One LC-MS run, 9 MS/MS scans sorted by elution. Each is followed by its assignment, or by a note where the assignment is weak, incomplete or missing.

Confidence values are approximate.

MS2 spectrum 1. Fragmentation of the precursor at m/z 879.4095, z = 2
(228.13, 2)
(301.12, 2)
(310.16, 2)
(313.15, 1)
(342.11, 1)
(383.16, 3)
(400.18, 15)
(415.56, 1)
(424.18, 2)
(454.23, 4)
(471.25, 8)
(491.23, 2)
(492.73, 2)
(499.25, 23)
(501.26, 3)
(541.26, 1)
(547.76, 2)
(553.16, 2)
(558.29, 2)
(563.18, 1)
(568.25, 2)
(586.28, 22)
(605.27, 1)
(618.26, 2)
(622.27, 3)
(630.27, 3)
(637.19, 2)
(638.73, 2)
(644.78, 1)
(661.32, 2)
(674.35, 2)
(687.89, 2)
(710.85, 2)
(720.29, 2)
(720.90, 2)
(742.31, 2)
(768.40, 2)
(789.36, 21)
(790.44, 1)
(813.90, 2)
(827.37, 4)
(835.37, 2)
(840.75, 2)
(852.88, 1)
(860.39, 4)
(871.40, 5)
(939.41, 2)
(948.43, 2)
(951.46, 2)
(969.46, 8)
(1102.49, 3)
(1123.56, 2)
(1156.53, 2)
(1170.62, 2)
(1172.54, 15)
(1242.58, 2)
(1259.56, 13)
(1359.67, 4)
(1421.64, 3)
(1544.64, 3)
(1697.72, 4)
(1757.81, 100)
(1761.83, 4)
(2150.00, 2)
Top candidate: N[Deamidated]GQVVSPQSAPAC[Carbamidomethyl]AENK
Certainty: strong, 85%
Molecular formula: C71H116N22O28S; Calculated mass: 1756.8050 Da; Residues the ladder does not order: N1-Q3, P7-S9, P11-K17
What each peak is: b3 (301.12), b4-NH3 (383.16), b4 (400.18), b5 (499.25), a6 (558.29), b6 (586.28), y7 (789.36), y8 (860.39), b10-H2O (951.46), b10 (969.46), y11 (1172.54), y12 (1259.56), precursor (1757.81)

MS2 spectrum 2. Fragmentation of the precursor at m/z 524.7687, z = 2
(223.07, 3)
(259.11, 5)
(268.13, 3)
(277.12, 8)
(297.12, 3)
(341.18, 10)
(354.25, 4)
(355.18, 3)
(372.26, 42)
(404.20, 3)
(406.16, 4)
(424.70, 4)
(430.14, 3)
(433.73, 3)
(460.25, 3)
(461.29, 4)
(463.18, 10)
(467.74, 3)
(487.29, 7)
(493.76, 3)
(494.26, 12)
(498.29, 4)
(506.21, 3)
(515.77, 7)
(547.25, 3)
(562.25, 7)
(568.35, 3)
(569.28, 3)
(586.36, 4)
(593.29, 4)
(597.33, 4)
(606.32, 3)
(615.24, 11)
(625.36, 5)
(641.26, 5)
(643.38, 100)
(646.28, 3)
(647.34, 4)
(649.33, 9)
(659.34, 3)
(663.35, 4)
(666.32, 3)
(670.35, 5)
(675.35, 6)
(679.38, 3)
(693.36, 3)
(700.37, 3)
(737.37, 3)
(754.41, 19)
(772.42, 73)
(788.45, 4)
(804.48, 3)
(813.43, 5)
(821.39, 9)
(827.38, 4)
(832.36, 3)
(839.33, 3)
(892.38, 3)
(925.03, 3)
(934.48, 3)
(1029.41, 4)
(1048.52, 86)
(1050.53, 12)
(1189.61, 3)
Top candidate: [Formyl]-TFEGVDPKK
Certainty: strong, 90%
Molecular formula: C47H73N11O16; Calculated mass: 1047.5237 Da; Residues the ladder does not order: P7-K9
What each peak is: b2-H2O (259.11), b2 (277.12), internal-DPK (341.18), y3-H2O (354.25), y3 (372.26), b3 (406.16), y8++ (460.25), b4 (463.18), y4 (487.29), precursor-H2O++ (515.77), b5 (562.25), y5-H2O (568.35), y5 (586.36), y6-H2O (625.36), y6 (643.38), y7-H2O (754.41), y7 (772.42), precursor (1048.52)

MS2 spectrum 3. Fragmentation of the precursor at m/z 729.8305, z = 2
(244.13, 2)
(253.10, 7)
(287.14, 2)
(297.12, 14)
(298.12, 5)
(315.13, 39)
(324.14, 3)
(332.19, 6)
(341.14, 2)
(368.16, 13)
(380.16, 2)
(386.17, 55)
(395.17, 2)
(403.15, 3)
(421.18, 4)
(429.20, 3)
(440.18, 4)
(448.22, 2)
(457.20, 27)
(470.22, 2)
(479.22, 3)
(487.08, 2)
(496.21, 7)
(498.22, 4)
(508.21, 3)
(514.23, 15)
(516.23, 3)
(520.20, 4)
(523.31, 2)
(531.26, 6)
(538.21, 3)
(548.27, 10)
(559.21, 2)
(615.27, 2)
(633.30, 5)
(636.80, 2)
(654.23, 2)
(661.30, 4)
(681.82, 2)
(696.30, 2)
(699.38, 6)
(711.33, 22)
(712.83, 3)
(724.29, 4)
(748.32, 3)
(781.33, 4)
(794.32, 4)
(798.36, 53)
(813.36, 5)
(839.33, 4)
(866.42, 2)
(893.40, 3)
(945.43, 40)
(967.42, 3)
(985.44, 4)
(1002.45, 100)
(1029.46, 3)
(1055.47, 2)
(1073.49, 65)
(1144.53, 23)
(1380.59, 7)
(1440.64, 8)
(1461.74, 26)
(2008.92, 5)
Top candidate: [Formyl]-TGQAAGFSYTDANK
Certainty: strong, 85%
Molecular formula: C62H91N17O24; Calculated mass: 1457.6423 Da; Residues the ladder does not order: T1-G2, T10-D11, A12-K14
What each peak is: y2-NH3 (244.13), a3 (287.14), b3-H2O (297.12), b3 (315.13), y3 (332.19), b4-H2O (368.16), b4 (386.17), y4-H2O (429.20), b5-NH3 (440.18), b5 (457.20), b6-H2O (496.21), b6 (514.23), y5 (548.27), a7 (633.30), y12++ (636.80), b7 (661.30), y6 (711.33), b8 (748.32), y7-NH3 (781.33), y7 (798.36), y8 (945.43), y9-NH3 (985.44), y9 (1002.45), y10-H2O (1055.47), y10 (1073.49), y11 (1144.53)

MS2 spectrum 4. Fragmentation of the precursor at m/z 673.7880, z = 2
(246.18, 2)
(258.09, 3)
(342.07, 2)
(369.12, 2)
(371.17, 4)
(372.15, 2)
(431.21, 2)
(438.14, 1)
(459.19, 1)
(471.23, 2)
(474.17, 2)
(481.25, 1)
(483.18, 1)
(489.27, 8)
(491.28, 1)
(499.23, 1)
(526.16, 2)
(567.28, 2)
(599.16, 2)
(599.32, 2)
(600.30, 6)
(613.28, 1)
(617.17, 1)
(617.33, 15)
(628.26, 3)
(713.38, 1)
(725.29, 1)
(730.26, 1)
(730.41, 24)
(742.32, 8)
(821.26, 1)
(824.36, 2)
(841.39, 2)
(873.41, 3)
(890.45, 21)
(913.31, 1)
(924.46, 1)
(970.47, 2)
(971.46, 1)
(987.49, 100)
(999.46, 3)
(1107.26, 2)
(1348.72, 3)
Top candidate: C[Pyro-carbamidomethyl]SEPC[Carbamidomethyl]LQNEVK
Certainty: moderate, 70%
What each peak is: internal-PC[Carbamidomethyl] (258.09), b3-H2O (342.07), internal-PC[Carbamidomethyl]L (371.17), internal-QNE (372.15), internal-SEPC[Carbamidomethyl] (474.17), y4 (489.27), internal-PC[Carbamidomethyl]LQ (499.23), b5-H2O (599.16), y5-H2O (599.32), y5-NH3 (600.30), internal-PC[Carbamidomethyl]LQN (613.28), b5 (617.17), y5 (617.33), y6-NH3 (713.38), b6 (730.26), y6 (730.41), internal-PC[Carbamidomethyl]LQNE (742.32), y7-NH3 (873.41), y7 (890.45), y8-NH3 (970.47), y8 (987.49)

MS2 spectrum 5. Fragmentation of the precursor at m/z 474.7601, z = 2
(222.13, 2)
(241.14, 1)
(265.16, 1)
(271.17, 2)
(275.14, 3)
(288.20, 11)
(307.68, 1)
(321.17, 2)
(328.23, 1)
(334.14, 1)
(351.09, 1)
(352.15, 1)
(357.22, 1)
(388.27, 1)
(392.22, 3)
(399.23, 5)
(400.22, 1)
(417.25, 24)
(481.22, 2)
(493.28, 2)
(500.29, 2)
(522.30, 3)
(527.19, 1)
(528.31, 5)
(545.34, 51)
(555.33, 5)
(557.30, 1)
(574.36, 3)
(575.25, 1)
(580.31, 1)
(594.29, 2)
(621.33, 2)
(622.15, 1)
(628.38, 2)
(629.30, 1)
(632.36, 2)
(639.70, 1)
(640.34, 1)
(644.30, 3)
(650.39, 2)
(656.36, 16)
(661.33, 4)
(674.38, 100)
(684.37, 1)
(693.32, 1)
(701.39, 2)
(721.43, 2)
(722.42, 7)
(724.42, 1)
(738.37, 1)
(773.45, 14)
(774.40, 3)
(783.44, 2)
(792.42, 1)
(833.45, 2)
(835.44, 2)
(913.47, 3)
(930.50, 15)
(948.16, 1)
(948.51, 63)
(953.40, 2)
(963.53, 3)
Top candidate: [Formyl]-FVEKEIR
Certainty: strong, 90%
Molecular formula: C43H69N11O13; Calculated mass: 947.5076 Da; Residues the ladder does not order: none
What each peak is: y2-NH3 (271.17), b2 (275.14), y2 (288.20), internal-VEK (357.22), y3-H2O (399.23), y3-NH3 (400.22), y3 (417.25), y4-NH3 (528.31), y4 (545.34), b5-NH3 (644.30), b5 (661.33), y5 (674.38), y6 (773.45), b6 (774.40), precursor (948.51)

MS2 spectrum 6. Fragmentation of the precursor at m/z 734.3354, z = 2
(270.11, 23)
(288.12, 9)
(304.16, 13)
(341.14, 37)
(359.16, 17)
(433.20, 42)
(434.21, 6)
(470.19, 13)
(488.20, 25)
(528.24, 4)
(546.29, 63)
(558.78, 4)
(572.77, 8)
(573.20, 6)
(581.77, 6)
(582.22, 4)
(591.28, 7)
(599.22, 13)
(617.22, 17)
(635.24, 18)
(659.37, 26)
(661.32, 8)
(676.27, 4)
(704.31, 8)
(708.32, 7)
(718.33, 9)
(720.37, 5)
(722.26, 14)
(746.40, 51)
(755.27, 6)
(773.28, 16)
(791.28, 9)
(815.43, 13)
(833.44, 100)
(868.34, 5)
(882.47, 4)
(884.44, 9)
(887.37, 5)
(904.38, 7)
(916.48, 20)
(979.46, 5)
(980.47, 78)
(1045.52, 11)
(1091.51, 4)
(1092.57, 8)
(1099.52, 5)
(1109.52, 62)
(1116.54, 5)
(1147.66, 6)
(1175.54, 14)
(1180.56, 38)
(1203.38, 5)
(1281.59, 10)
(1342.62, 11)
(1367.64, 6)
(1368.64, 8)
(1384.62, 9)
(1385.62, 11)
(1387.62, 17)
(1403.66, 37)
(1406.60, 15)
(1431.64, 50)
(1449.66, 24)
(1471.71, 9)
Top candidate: [Formyl]-TGTAEM[Oxidation]SSILEER
Certainty: moderate, 80%
Alternative assignments: T[Formyl]GTAEM[Oxidation]SSILEER (very weak, 5%)
What each peak is (best match): b3-H2O (270.11), b3 (288.12), y2 (304.16), b4-H2O (341.14), b4 (359.16), y3 (433.20), b5-H2O (470.19), b5 (488.20), y4 (546.29), y10-H2O++ (581.77), b6-H2O (617.22), b6 (635.24), y5 (659.37), b7 (722.26), y6 (746.40), b8-H2O (791.28), y7-H2O (815.43), y7 (833.44), b9-H2O (904.38), y8-CH4SO (916.48), y8 (980.47), y9-CH4SO (1045.52), y9-H2O (1091.51), y9 (1109.52), y10 (1180.56), y11 (1281.59)

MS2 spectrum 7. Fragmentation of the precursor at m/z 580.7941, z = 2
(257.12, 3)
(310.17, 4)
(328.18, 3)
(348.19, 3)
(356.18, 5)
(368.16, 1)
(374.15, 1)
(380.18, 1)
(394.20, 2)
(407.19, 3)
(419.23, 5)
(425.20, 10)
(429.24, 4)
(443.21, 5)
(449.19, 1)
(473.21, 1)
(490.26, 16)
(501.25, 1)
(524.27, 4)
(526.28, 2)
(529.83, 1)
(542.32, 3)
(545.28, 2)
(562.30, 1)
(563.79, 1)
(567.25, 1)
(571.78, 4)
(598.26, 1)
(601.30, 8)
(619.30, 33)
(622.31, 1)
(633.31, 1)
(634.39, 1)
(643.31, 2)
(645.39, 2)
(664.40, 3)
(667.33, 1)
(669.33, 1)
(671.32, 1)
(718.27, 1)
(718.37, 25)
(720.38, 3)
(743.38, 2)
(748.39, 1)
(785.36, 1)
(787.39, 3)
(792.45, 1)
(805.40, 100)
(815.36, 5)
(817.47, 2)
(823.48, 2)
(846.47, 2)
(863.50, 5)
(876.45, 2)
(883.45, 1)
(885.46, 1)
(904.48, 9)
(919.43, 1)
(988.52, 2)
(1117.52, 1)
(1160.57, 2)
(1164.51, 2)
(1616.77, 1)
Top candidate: [Formyl]-IDVSVEAASGGK
Certainty: strong, 90%
Molecular formula: C48H81N13O20; Calculated mass: 1159.5721 Da; Residues the ladder does not order: I1-D2, S9-K12
What each peak is: a3 (328.18), y4 (348.19), b3 (356.18), y9-H2O++ (394.20), y5 (419.23), b4-H2O (425.20), b4 (443.21), y6 (490.26), y11-H2O++ (501.25), b5-H2O (524.27), precursor-H2O++ (571.78), y7-H2O (601.30), y7 (619.30), b6 (671.32), y8 (718.37), y9-H2O (787.39), y9 (805.40), y10 (904.48), precursor (1160.57)

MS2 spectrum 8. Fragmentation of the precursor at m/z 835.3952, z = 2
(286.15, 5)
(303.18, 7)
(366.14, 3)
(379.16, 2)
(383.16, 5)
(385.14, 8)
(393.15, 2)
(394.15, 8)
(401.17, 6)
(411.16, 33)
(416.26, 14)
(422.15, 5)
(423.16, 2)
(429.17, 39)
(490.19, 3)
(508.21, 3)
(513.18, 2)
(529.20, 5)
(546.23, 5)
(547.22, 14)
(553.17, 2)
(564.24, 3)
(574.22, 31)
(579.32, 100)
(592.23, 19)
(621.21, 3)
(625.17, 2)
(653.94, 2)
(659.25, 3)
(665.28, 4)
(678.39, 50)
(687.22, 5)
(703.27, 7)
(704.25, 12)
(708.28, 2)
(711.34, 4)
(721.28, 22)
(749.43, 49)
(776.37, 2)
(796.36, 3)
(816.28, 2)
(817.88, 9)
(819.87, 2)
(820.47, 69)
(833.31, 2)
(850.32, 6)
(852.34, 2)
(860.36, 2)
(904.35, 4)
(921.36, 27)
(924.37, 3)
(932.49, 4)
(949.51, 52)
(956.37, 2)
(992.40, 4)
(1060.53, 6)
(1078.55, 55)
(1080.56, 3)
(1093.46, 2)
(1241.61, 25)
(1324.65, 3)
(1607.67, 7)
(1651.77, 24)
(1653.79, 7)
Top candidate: [Formyl]-GQNTYEEAAVYIQR
Certainty: strong, 85%
Molecular formula: C72H108N20O26; Calculated mass: 1668.7744 Da; Residues the ladder does not order: G1-T4, Q13-R14
What each peak is: y2-NH3 (286.15), y2 (303.18), internal-NTY (379.16), b4-H2O (411.16), y3 (416.26), internal-YEE (422.15), b4 (429.17), internal-NTYE (508.21), a5 (564.24), b5-H2O (574.22), y4 (579.32), b5 (592.23), y5 (678.39), b6-H2O (703.27), b6-NH3 (704.25), b6 (721.28), y6 (749.43), y7 (820.47), b7 (850.32), b8 (921.36), y8-NH3 (932.49), y8 (949.51), b9 (992.40), y9-H2O (1060.53), y9 (1078.55), y10 (1241.61), y11-H2O (1324.65)

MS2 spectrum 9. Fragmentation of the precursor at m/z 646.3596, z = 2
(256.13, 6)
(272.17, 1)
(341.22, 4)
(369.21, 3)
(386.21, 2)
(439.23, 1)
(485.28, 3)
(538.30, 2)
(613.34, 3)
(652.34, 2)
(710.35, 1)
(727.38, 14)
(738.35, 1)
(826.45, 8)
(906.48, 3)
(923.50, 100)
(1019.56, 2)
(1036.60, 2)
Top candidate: [Formyl]-LNIPVNQVNPR
Certainty: strong, 85%
Molecular formula: C56H94N18O17; Calculated mass: 1290.7044 Da; Residues the ladder does not order: L1-N2, P10-R11
What each peak is: b2 (256.13), y2 (272.17), a3 (341.22), b3 (369.21), y3 (386.21), internal-PVNQ (439.23), y4 (485.28), y5 (613.34), internal-PVNQVN (652.34), y6-NH3 (710.35), y6 (727.38), y7 (826.45), y8-NH3 (906.48), y8 (923.50), y9-NH3 (1019.56), y9 (1036.60)

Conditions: The sample derives from Mus musculus. Digest: trypsin. Source instrument: timsTOF Pro.